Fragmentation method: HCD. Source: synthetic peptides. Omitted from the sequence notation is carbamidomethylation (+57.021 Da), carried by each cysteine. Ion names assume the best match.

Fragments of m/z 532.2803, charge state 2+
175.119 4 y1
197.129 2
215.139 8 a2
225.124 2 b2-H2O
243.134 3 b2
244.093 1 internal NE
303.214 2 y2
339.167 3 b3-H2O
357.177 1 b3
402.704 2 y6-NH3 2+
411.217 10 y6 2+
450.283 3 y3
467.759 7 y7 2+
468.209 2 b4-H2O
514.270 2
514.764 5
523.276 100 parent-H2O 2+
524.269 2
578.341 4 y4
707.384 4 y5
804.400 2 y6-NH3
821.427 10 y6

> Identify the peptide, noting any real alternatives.
ELNEQFKR (prob. 99%)

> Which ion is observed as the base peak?
Ion: parent-H2O 2+. m/z: 523.276. Corresponds to the whole peptide after loss of water.